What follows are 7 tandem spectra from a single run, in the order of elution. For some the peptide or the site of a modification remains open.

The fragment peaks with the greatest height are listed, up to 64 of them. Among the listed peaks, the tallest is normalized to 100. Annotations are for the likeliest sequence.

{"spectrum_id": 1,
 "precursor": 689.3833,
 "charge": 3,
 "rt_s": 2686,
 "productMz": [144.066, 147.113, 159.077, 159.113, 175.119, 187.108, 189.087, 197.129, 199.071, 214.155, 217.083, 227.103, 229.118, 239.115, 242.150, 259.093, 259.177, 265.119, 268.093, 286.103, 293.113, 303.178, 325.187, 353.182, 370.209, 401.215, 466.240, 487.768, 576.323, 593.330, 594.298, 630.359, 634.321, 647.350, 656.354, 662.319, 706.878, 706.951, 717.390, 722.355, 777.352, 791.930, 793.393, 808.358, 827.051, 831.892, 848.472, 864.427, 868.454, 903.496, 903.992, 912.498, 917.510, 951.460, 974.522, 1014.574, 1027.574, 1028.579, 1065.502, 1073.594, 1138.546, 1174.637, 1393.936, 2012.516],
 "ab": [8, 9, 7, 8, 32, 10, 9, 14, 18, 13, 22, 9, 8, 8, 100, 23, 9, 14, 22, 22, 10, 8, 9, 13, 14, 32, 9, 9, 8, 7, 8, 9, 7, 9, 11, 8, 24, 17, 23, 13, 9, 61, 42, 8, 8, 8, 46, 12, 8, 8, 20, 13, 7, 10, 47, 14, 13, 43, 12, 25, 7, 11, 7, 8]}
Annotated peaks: 175.119: y1 | 401.215: y3 | 630.359: y5 | 717.390: y6 | 917.510: y8 | 974.522: y9 | 487.768: y9++ | 1073.594: y10 | 1174.637: y11 | 656.354: y12++ | 706.878: y13++ | 791.930: y15++ | 848.472: y16++ | 912.498: y17++ | 242.150: b3 | 370.209: b4 | 647.350: y12-H2O++ | 903.496: y17-H2O++ | 903.992: y17-NH3++ | 353.182: b4-NH3 | 214.155: a3 | 189.087: int ST | 227.103: int PE | 239.115: int TH
First choice: GAIQLGITHTVGSLSTKPER picked at isotope +1
Reliability: good, 90%
Protein match: Phosphatidylinositol 4-phosphate 5-kinase type-1 alpha (PIP5K1A, Q99755) | Taxon: Homo sapiens | Order not shown by the fragments: G1-I3, G6-I7, S13-L14, T16-K17, P18-E19

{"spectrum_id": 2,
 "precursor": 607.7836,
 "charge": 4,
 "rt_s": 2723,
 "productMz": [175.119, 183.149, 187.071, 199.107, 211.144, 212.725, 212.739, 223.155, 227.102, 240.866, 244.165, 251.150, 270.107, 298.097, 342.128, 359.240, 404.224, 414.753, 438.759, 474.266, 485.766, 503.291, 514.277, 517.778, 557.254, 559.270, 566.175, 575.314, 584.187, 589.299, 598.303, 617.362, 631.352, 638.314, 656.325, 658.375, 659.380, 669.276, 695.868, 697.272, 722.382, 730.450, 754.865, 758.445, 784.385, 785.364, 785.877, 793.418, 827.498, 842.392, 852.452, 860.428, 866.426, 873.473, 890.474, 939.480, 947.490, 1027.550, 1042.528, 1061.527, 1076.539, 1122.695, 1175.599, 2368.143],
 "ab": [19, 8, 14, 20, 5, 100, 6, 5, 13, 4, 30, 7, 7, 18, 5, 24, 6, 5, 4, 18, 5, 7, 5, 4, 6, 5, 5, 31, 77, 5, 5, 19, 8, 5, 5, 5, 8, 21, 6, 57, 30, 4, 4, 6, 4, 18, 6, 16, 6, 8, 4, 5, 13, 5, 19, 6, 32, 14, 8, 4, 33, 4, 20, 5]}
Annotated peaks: 175.119: y1 | 359.240: y3 | 474.266: y4 | 575.314: y5 | 722.382: y6 | 793.418: y7 | 890.474: y8 | 947.490: y9 | 1076.539: y10 | 1175.599: y11 | 695.868: y13++ | 866.426: y16++ | 298.097: b2 | 584.187: b5 | 697.272: b6 | 566.175: b5-H2O | 669.276: a6 | 183.149: int IP-CO | 187.071: int EG | 199.107: int PE-CO | 211.144: int IP | 227.102: int PE | 342.128: int PED | 557.254: int PEDSK | 656.325: int PEDSKV
First choice: HC[+57.0215]NN[+0.9840]GIPEDSKVEGPAFTDAIR
Reliability: good, 85%
Lower-ranked matches: HC[+57.0215]N[+0.9840]NGIPEDSKVEGPAFTDAIR (speculative, 15%)
Localization is not certain.
Error: -3.0 ppm | Protein match: Protein Niban 2 (NIBAN2, Q96TA1) | Taxon: Homo sapiens | Order not shown by the fragments: H1-C2, N3-G5, P7-D9, S10-K11, A20-I21

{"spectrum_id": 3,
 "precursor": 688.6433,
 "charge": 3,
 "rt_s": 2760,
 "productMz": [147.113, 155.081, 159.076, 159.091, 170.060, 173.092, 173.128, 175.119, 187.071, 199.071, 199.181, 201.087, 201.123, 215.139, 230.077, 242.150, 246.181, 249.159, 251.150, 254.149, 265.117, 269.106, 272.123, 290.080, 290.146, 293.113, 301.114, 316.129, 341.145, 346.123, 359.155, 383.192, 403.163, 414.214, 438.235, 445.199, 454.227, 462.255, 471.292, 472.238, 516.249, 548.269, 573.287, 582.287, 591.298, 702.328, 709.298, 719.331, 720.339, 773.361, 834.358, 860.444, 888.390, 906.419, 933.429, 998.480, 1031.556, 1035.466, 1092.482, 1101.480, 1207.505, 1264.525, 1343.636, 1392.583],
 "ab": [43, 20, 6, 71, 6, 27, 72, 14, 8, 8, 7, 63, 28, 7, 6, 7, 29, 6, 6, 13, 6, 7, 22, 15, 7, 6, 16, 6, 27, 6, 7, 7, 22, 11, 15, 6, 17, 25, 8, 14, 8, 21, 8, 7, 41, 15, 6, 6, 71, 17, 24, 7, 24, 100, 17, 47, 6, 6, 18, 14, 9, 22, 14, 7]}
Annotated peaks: 147.113: y1 | 246.181: y2 | 462.255: y4 | 591.298: y5 | 720.339: y6 | 906.419: y7 | 1035.466: y8 | 1092.482: y9 | 1207.505: y10 | 1264.525: y11 | 1392.583: y13 | 201.087: b2 | 272.123: b3 | 359.155: b4 | 472.238: b5 | 573.287: y5-H2O | 702.328: y6-H2O | 445.199: y7-NH3++ | 341.145: b4-H2O | 454.227: b5-H2O | 582.287: b6-H2O | 173.092: a2 | 159.076: int AS | 173.128: int SI-CO | 187.071: int GE | 201.123: int SI | 230.077: int GDG | 242.150: int IQ | 301.114: int GAGD | 316.129: int EW | 346.123: int EES | 159.091: imm. W
First choice: AEASIQAGAGDGEWEESEVK picked at isotope +1
Reliability: good, 90%
Protein match: Neuroblast differentiation-associated protein AHNAK (AHNAK, Q09666) | Taxon: Homo sapiens | Order not shown by the fragments: A1-E2, Q6-A7, G8-A9, S17-E18

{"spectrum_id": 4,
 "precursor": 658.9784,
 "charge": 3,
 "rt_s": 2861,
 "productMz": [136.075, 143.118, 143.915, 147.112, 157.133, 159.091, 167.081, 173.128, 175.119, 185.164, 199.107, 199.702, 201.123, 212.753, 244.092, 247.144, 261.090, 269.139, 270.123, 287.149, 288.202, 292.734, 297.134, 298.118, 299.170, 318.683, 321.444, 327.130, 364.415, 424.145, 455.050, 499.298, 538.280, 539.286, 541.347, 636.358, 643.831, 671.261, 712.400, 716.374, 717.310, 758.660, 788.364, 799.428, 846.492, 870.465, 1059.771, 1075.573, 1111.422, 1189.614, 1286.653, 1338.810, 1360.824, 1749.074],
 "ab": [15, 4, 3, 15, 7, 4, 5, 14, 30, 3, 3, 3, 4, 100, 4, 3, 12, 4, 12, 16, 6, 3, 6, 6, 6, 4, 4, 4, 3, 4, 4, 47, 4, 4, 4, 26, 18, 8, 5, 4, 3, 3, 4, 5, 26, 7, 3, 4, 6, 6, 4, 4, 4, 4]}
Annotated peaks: 175.119: y1 | 288.202: y2 | 499.298: y4 | 636.358: y5 | 318.683: y5++ | 846.492: y7 | 1075.573: y9 | 538.280: y9++ | 1189.614: y10 | 1286.653: y11 | 643.831: y11++ | 297.134: b2-H2O | 298.118: b2-NH3 | 671.261: b5-H2O | 1111.422: b9-H2O | 287.149: a2 | 244.092: int EN | 261.090: int ME | 327.130: int PNN[+0.9840] | 159.091: imm. W
First choice: QWMENPNN[+0.9840]NPIHPNLR
Reliability: tentative, 50%
Lower-ranked matches: QWMENPNNN[+0.9840]PIHPNLR (tentative, 45%)
Localization is not certain.
Protein match: Aminopeptidase N (ANPEP, P15144) | Taxon: Homo sapiens

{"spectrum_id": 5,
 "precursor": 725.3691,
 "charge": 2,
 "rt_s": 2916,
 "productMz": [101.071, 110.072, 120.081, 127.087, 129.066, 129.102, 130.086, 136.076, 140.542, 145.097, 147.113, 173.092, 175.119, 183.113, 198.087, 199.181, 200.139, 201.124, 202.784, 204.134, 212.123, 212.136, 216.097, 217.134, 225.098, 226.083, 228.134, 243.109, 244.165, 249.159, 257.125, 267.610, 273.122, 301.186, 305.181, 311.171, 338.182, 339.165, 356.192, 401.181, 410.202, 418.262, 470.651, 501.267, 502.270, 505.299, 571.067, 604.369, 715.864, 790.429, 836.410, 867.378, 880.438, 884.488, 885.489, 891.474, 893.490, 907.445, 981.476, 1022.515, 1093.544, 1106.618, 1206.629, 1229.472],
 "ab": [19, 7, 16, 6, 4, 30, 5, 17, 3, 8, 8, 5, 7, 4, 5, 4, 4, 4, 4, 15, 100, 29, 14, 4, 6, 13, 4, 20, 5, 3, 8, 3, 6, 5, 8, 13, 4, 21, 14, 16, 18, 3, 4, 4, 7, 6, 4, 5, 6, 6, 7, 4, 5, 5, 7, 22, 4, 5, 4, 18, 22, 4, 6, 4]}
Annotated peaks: 147.113: y1 | 204.134: y2 | 305.181: y3 | 418.262: y4 | 505.299: y5 | 604.369: y6 | 790.429: y8 | 891.474: y9 | 1022.515: y10 | 1093.544: y11 | 1206.629: y12 | 243.109: b2 | 356.192: b3 | 129.102: y1-H2O | 130.086: y1-NH3 | 225.098: b2-H2O | 226.083: b2-NH3 | 338.182: b3-H2O | 339.165: b3-NH3 | 410.202: b4-NH3 | 101.071: a1 | 715.864: precursor-H2O++
First choice: QNLAMTGEVSLTGK picked at isotope +1
Reliability: good, 90%
Protein match: Lon protease homolog, mitochondrial (LONP1, P36776) | Taxon: Homo sapiens | Order not shown by the fragments: Q1-N2, G7-E8

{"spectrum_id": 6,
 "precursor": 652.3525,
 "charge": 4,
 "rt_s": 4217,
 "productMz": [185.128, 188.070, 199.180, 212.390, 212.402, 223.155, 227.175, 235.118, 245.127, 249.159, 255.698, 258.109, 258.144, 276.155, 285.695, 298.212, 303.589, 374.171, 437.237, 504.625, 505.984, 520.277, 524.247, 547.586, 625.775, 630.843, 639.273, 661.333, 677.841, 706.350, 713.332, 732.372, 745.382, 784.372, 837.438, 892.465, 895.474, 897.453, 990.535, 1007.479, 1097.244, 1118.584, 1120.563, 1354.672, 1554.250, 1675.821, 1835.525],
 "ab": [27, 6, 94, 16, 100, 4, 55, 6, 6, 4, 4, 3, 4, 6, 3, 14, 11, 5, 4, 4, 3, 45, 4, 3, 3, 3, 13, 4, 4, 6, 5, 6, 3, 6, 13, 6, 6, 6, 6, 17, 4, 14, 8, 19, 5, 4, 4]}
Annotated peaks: 276.155: y2 | 520.277: y4 | 706.350: y5 | 892.465: y7 | 1007.479: y8 | 1120.563: y9 | 1354.672: y11 | 677.841: y11++ | 895.474: y15++ | 732.372: y18+++ | 227.175: b2 | 298.212: b3 | 258.144: y2-H2O | 199.180: a2 | 185.128: int LA | 235.118: int PH | 245.127: int PF | 374.171: int PFE
First choice: LLALYNQGHIKPHIDSVWPFEK picked at isotope +1
Reliability: good, 85%
Protein match: Synaptic vesicle membrane protein VAT-1 homolog (VAT1, Q99536) | Taxon: Homo sapiens | Order not shown by the fragments: Y5-Q7, G8-K11, P12-H13, S16-V17, P19-F20, E21-K22

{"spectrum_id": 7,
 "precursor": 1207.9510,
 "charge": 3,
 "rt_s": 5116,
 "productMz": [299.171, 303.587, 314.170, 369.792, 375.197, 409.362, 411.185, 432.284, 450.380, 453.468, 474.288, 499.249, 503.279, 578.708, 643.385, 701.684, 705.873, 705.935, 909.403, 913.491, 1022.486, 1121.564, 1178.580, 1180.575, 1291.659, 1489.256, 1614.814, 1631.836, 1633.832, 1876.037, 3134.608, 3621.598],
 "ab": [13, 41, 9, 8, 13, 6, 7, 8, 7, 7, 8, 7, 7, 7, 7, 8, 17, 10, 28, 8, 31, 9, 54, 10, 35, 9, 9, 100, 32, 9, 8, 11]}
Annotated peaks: 375.197: y3 | 909.403: y8 | 1022.486: y9 | 1121.564: y10 | 1178.580: y11 | 1291.659: y12 | 1631.836: y16 | 299.171: b3 | 499.249: b5 | 411.185: b4-NH3 | 314.170: int LEA
First choice: ANLEAFTVDKDITLTNDKPATAIGVIGNFTDAER picked at isotope +1
Reliability: fair, 80%
Lower-ranked matches: ANLEAFTVDKDITLTN[+0.9840]DKPATAIGVIGNFTDAER (speculative, 5%)
A deamidated peptide is hard to tell from a heavier isotope of the unmodified one.
Protein match: Kinesin-1 heavy chain (KIF5B, P33176) | Taxon: Homo sapiens

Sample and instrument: Species: Homo sapiens. Conditions of this sample: strain: primary adipose-derived stem cells; medium: StemPro E8 serum- and albumin-free medium; time: 24 h preconditioning; method: nanoUPLC C18 reversed phase, Q Exactive Plus, positive mode, label-free. The digesting enzyme was trypsin. The experiment used HCD for fragmentation.